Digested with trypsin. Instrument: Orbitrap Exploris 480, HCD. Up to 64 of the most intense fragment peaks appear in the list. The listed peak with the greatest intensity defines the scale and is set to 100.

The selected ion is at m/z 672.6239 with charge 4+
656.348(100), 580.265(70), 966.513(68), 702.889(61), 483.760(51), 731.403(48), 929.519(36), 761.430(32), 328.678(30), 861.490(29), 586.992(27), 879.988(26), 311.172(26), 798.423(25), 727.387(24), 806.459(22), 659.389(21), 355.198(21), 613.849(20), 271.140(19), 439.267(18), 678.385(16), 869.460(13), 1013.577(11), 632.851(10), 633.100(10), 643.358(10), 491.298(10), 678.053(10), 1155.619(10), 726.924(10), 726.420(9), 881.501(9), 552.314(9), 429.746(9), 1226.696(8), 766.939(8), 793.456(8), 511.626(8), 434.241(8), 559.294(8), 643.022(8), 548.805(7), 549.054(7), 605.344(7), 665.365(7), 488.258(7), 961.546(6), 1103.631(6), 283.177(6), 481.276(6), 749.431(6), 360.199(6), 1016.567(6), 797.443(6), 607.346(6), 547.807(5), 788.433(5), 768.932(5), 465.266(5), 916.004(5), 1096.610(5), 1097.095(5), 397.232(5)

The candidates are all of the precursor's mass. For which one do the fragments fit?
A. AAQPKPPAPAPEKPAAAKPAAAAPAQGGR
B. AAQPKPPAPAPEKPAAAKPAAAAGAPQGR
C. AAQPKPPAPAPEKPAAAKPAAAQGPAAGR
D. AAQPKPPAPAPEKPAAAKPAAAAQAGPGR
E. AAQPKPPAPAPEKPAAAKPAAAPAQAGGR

Option: E; peptide: AAQPKPPAPAPEKPAAAKPAAAPAQAGGR. Matching b and y ions: 28 for A, 28 for B, 27 for C, 27 for D and 30 for E.

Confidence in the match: 0.99
Matched peaks: 656.348 (y7), 966.513 (y11), 702.889 (y16++), 483.760 (y11++), 731.403 (y24+++), 929.519 (b10), 761.430 (b8), 328.678 (y7++), 861.490 (b18++), 586.992 (y19+++), 879.988 (y19++), 311.172 (internal PAAA), 798.423 (y9), 727.387 (y8), 806.459 (y26+++), 355.198 (internal PEK), 271.140 (b3), 439.267 (internal PAAAK), 678.385 (b22+++ M+1), 869.460 (y10), 643.358 (y21+++ M+1), 491.298 (internal PKPPA), 678.053 (b22+++), 1155.619 (b12), 429.746 (b9++), 766.939 (y17++), 511.626 (y17+++), 434.241 (internal PPAPA), 559.294 (y6), 643.022 (y21+++), 488.258 (y5), 360.199 (y4), 1016.567 (b22++), 797.443 (b17++), 547.807 (y12++), 788.433 (b17-H2O++), 465.266 (b10++), 1096.610 (y24++)